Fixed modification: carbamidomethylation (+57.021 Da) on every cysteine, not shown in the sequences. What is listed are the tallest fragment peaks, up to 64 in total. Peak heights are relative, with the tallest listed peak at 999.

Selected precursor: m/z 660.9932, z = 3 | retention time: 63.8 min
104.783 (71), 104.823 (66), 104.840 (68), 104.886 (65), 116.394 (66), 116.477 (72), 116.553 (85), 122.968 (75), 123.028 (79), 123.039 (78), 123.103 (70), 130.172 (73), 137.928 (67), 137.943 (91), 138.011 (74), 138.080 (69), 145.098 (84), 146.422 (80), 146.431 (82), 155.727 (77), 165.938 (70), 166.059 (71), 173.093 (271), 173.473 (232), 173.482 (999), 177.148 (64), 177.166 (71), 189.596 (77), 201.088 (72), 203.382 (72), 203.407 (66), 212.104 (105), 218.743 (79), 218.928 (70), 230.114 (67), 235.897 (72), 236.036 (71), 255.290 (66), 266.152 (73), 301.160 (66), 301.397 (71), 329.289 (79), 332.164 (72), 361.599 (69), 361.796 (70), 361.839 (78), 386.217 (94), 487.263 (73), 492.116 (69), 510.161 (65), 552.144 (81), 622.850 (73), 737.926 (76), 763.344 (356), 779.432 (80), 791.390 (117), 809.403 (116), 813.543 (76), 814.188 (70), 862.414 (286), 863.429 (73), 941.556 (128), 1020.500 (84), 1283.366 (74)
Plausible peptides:
1) EVVHALCPNVVEM(ox)TPNR: fairly confident, 90%
Monoisotopic mass: 1979.9557 Da
Mass error: +1.0 ppm
Explained intensity: 17%
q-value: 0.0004
From protein: Ferredoxin, 4Fe-4S, putative (DVU_0264, Q72FF0)
Residues: 340-356
Organism: Nitratidesulfovibrio vulgaris
Peak assignments: 386.217 [y3 +PNR] | 487.263 [y4 +T] | 763.344 [y6 +EM(ox)] | 862.414 [y7 +V] | 809.403 [b7] | 1020.500 [b9 +PN] | 791.390 [b7-H2O]

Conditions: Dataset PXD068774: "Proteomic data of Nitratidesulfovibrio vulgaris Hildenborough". The sample was prepared from Nitratidesulfovibrio vulgaris str. Hildenborough. Conditions of this sample: strain: Hildenborough DSM 644; material: whole cell pellet; treatment: no sulfamethoxazole; dose: 0 µM; medium: hydrogen, acetate, sulfate; time: day 31, late stationary phase; extract: tryptic digest of crude extract. Proteins were digested with trypsin. Precursors were fragmented using HCD; instrument: Orbitrap Fusion.